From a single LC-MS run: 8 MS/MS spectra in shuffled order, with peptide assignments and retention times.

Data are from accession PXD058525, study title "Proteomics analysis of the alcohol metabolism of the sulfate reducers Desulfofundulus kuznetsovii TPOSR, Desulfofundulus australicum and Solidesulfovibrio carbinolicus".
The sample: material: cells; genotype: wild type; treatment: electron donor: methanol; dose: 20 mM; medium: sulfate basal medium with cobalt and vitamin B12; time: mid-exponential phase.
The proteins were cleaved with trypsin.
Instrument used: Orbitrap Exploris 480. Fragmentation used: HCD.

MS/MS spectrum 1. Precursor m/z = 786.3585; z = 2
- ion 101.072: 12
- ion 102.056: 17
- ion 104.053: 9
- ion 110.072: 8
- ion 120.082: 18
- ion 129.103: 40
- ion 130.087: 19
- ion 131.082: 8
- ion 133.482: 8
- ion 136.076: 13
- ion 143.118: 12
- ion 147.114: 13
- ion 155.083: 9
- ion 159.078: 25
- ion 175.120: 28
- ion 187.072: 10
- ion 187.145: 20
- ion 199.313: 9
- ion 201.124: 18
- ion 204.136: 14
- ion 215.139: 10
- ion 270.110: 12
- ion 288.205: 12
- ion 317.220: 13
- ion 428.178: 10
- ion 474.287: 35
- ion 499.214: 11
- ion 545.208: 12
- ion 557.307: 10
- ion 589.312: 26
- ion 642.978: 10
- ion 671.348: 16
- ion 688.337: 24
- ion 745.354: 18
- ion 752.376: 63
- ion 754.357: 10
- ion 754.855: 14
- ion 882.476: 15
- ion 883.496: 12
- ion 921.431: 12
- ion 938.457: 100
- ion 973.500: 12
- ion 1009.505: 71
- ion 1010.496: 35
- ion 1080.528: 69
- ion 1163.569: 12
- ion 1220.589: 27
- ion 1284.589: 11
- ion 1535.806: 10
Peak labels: y(1) +R (175.120); y(2) +L (288.205); y(3) +W (474.287); y(4) +D (589.312); y(5) +Y (752.376); y(6) +W (938.457); y(7) +A (1009.505); y(8) +A (1080.528); y(10) +GM[+15.9949] (1284.589); b(2) +TG (159.078); y(6)-NH3 (921.431); y(9)-CH4SO (1163.569); y(10)-CH4SO (1220.589); b(3)-H2O (270.110); b(5)-CH4SO (428.178); b(6)-CH4SO (499.214); b(6)-H2O (545.208); a(2) (131.082); parent-CH4SO++ (754.357); internal GE (187.072); E immonium (102.056); M immonium (104.053); Y immonium (136.076); parent-CH4SO++ iso1 (754.855)
ID: TGEGM[+15.9949]AAWYDWLR (99%)
Retention time: 42.8 min

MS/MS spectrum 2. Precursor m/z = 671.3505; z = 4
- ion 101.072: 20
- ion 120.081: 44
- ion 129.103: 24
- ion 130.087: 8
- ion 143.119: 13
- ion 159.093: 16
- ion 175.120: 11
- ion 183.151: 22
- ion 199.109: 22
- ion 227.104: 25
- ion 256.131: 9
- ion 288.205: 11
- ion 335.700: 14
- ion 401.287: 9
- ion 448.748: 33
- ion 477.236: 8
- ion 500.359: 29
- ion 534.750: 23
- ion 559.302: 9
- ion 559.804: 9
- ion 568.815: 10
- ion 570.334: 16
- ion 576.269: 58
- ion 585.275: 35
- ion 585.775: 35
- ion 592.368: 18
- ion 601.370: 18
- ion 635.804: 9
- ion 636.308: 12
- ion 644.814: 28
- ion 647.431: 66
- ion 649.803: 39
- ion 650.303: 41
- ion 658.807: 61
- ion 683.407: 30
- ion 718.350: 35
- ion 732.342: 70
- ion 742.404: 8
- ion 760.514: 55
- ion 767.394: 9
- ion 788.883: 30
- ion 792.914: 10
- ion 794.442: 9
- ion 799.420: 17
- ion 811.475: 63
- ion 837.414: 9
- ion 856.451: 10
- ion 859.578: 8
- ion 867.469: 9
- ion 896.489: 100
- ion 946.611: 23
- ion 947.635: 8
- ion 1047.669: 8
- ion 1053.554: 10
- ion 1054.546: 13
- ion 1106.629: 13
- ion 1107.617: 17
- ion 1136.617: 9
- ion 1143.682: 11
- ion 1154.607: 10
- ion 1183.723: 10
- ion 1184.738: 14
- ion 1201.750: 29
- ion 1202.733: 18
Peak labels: y(1) +R (175.120); y(2) +L (288.205); y(6)++ (335.700); y(8) +PE (896.489); y(8)++ (448.748); y(10) +PL (1106.629); b(8)++ (477.236); b(9)++ +D (534.750); b(10)++ +T (585.275); b(11)++ +F (658.807); b(12)++ +F (732.342); b(13)++ +L (788.883); b(14)++ +P (837.414); b(10)-H2O++ (576.269); b(11)-H2O++ (649.803); b(11)-NH3++ (650.303); internal PE-CO (199.109); internal PE (227.104); F immonium (120.081); b(10)++ iso1 (585.775)
ID: RPNGYHDIDTFFLPLPEPADVLR (99%)
Likely co-fragmented peptide: KLAEQLQPGTSVLFVLIR/3 at m/z 671.41, with y(3) (401.287); y(4) (500.359); y(5) (647.431); y(6) (760.514); b(7) (811.475); y(7) (859.578); y(8) (946.611); y(9) (1047.669)
Retention time: 42.8 min

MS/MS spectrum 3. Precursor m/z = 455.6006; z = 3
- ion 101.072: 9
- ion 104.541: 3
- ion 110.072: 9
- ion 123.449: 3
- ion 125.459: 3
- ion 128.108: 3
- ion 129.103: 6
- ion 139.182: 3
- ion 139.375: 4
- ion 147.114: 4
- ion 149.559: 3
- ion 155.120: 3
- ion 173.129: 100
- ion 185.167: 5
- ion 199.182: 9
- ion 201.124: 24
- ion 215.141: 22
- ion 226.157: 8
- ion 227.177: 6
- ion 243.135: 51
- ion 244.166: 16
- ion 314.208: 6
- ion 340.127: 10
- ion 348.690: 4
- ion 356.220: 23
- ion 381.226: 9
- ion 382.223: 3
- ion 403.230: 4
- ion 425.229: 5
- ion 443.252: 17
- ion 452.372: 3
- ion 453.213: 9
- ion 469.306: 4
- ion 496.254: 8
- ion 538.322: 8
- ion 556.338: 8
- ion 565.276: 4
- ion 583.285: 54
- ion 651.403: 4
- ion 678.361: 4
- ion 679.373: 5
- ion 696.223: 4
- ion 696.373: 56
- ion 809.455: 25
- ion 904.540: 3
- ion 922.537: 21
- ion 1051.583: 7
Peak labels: y(1) +K (147.114); y(2) +P (244.166); y(3) +H (381.226); y(4) +D (496.254); y(5) +S (583.285); y(6) +L (696.373); y(6)++ (348.690); y(7) +L (809.455); y(8) +L (922.537); y(9) +E (1051.583); b(2) +TV (201.124); b(3) +L (314.208); b(4) +E (443.252); b(5) +L (556.338); y(1)-H2O (129.103); y(2)-H2O (226.157); y(5)-H2O (565.276); y(6)-H2O (678.361); b(5)-H2O (538.322); b(6)-H2O (651.403); a(2) (173.129); internal LL-CO (199.182); internal LE-CO (215.141); internal LL (227.177); internal LE (243.135); internal SDH (340.127); internal LEL (356.220); internal LSDH (453.213); internal LELL (469.306); H immonium (110.072)
ID: TVLELLLSDHPK (99%)
Retention time: 36.4 min

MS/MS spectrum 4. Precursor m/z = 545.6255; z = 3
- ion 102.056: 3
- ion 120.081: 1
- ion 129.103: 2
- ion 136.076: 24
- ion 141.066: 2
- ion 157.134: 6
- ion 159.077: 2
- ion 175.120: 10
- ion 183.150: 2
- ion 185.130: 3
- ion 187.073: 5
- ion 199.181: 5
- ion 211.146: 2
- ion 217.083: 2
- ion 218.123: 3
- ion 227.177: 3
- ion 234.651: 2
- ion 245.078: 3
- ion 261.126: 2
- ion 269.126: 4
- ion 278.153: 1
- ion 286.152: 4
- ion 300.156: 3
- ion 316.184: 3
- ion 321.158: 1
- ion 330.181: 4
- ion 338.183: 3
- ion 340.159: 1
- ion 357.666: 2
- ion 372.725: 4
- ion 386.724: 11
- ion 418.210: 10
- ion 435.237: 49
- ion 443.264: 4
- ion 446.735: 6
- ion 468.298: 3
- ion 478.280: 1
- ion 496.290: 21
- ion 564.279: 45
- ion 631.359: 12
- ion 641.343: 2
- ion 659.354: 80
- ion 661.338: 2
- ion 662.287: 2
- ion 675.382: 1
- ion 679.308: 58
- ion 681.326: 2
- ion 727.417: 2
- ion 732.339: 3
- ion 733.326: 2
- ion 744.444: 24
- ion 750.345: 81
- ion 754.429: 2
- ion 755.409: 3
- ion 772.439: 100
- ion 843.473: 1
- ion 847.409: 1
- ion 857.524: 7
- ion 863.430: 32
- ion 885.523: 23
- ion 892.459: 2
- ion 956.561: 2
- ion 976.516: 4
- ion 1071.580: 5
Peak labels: y(1) +R (175.120); y(2) +Y (338.183); y(3) +P (435.237); y(3)++ (218.123); y(4) +E (564.279); y(5) +D (679.308); y(5)++ (340.159); y(6) +A (750.345); y(7) +L (863.430); y(8) +L (976.516); b(2) +ER (286.152); b(4) +PI (496.290); b(5) +Y (659.354); b(5)++ (330.181); b(6) +L (772.439); b(6)++ (386.724); b(7) +L (885.523); b(7)++ (443.264); b(8) +A (956.561); b(9) +D (1071.580); y(2)-NH3 (321.158); y(3)-NH3 (418.210); y(5)-NH3 (662.287); y(6)-H2O (732.339); b(2)-NH3 (269.126); b(4)-H2O (478.280); b(5)-H2O (641.343); b(6)-H2O (754.429); b(6)-NH3 (755.409); a(1) (102.056); a(4) (468.298); a(5) (631.359); a(6) (744.444); a(7) (857.524); internal LA-CO (157.134); internal AD-CO (159.077); internal PI-CO (183.150); internal LA (185.130); internal AD (187.073); internal LL-CO (199.181); internal PI (211.146); internal DE-CO (217.083); internal LL (227.177); internal DE (245.078); internal PY (261.126); internal LAD (300.156); Y immonium (136.076)
ID: ERPIYLLADEPYR (99%)
Retention time: 29.2 min

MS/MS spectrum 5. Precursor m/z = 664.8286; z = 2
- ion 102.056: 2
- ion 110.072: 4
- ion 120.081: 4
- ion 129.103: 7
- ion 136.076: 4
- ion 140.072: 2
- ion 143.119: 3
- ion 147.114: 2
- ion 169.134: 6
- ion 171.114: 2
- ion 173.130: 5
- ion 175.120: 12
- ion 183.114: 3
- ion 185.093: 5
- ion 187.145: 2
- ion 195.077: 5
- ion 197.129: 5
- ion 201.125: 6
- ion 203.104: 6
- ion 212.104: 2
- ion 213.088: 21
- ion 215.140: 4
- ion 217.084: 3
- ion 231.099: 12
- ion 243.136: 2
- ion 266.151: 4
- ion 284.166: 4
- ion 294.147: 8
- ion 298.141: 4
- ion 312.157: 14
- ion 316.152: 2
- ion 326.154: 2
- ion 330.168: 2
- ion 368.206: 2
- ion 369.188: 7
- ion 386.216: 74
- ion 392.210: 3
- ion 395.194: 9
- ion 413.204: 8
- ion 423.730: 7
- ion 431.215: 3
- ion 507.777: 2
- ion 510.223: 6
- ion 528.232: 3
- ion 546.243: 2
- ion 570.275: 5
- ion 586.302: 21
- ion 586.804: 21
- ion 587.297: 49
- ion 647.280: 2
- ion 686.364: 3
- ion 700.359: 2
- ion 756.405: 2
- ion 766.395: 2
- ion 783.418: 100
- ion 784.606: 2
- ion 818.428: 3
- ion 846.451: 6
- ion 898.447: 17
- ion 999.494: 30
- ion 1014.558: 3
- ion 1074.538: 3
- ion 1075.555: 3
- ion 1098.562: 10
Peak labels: y(1) +R (175.120); y(4) +PWE (587.297); y(5) +V (686.364); y(6) +P (783.418); y(6)++ (392.210); y(7) +D (898.447); y(8) +T (999.494); y(9) +V (1098.562); b(2) +ET (231.099); b(3) +V (330.168); b(4) +T (431.215); b(5) +D (546.243); y(4)-NH3 (570.275); y(6)-NH3 (766.395); b(2)-H2O (213.088); b(3)-H2O (312.157); b(4)-H2O (413.204); b(5)-H2O (528.232); a(1) (102.056); a(2) (203.104); internal PV-CO (169.134); internal TV-CO (173.130); internal TV-H2O (183.114); internal PV (197.129); internal TV (201.125); internal TD (217.084); internal VTD-H2O (298.141); internal VTD (316.152)
ID: ETVTDPVPWER (99%)
Retention time: 27.7 min

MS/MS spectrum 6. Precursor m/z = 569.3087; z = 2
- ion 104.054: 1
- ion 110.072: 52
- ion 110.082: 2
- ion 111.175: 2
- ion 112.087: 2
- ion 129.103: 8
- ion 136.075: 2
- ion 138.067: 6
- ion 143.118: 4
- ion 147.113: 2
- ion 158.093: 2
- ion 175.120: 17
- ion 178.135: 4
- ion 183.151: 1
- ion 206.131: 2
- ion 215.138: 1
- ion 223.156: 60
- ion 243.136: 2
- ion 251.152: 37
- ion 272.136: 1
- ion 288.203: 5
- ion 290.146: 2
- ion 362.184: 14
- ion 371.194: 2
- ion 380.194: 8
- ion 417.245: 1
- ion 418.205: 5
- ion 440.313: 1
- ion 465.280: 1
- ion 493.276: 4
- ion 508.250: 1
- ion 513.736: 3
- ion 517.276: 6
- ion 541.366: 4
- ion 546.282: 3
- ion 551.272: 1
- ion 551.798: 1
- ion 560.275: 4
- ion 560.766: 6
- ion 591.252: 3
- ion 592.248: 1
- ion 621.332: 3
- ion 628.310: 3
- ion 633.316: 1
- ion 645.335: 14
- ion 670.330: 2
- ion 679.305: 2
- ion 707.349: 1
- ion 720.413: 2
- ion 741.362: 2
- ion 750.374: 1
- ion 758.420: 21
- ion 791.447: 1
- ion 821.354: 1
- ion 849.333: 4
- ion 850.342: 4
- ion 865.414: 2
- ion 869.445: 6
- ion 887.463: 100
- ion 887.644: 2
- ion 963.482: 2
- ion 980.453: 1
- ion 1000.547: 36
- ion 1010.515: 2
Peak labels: y(1) +R (175.120); y(2) +D (290.146); y(4) +AG (418.205); y(5) +V (517.276); y(6) +Q (645.335); y(7) +I (758.420); y(8) +E (887.463); y(9) +I (1000.547); b(2) +HI (251.152); b(3) +E (380.194); b(4) +I (493.276); b(5) +Q (621.332); b(6) +V (720.413); b(7) +A (791.447); b(9) +GD (963.482); y(1)-NH3 (158.093); y(2)-H2O (272.136); y(6)-NH3 (628.310); y(7)-NH3++ (371.194); y(8)-H2O (869.445); b(3)-H2O (362.184); a(2) (223.156); internal IE-CO (215.138); internal IE (243.136); H immonium (110.072); R-NH3 immonium (112.087)
ID: HIEIQVAGDR (99%)
Retention time: 16.0 min

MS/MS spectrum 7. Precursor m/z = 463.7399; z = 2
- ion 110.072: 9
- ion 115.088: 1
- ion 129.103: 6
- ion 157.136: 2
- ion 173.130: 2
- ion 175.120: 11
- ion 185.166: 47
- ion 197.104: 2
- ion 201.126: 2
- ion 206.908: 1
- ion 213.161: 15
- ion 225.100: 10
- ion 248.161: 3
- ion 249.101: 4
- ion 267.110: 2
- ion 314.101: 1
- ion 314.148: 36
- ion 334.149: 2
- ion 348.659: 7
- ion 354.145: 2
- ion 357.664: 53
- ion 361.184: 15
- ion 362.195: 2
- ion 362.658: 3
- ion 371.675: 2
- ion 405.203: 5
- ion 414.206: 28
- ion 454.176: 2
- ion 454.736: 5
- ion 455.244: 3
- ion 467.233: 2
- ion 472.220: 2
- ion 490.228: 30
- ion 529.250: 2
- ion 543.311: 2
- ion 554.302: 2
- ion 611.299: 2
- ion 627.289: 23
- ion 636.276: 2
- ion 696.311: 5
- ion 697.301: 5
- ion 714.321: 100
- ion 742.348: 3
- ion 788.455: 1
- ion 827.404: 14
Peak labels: y(1) +R (175.120); y(3) +GE (361.184); y(4) +E (490.228); y(5) +H (627.289); y(5)++ (314.148); y(6) +S (714.321); y(6)++ (357.664); y(7) +L (827.404); y(7)++ (414.206); b(2) +VL (213.161); y(4)-H2O (472.220); y(6)-H2O (696.311); y(6)-H2O++ (348.659); y(7)-H2O++ (405.203); a(2) (185.166); parent-H2O++ (454.736); internal LS-CO (173.130); internal SH-CO (197.104); internal LS (201.126); internal SH (225.100); internal HE-H2O (249.101); internal HE (267.110); internal SHE (354.145); H immonium (110.072)
ID: VLSHEGER (99%)
Retention time: 7.0 min

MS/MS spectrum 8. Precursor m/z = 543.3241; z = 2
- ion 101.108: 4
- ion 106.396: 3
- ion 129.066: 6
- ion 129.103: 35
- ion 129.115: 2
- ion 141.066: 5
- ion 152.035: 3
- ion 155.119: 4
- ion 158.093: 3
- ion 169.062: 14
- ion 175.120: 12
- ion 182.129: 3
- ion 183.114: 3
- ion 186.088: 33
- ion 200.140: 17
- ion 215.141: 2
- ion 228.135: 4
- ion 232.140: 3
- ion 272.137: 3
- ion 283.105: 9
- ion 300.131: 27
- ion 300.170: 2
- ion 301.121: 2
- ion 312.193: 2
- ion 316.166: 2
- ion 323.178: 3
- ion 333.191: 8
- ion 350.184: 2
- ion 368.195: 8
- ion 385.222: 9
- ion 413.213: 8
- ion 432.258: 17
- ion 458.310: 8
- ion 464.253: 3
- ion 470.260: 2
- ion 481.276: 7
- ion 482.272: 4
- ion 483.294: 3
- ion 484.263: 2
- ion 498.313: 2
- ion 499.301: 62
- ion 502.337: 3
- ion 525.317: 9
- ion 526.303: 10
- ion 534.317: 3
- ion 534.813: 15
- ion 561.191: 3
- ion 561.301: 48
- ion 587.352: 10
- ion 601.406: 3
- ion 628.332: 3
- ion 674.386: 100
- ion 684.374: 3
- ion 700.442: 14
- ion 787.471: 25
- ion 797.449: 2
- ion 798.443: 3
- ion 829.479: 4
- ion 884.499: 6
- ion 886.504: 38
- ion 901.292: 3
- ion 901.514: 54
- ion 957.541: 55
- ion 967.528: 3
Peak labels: y(1) +R (175.120); y(4) +AVL (458.310); y(5) +E (587.352); y(6) +L (700.442); y(7) +E (829.479); y(8) +G (886.504); y(9) +A (957.541); b(2) +KA (200.140); b(6) (628.332); b(7)++ +A (350.184); b(8) +V (798.443); y(1)-NH3 (158.093); b(2)-H2O (182.129); b(2)-NH3 (183.114); b(4)-H2O (368.195); b(5)-H2O (481.276); a(1) (101.108); parent-H2O++ (534.317); parent-NH3++ (534.813); R immonium (129.115)
ID: KAGELEAVLR (99%)
Likely co-fragmented peptide: GQNIIEVTGR/2 at m/z 543.80, with b(2) (186.088); y(2) (232.140); b(3) (300.131); y(3) (333.191); b(4) (413.213); y(4) (432.258); b(5) (526.303); y(5) (561.301); y(6) (674.386); y(7) (787.471); y(8) (901.514)
Retention time: 20.4 min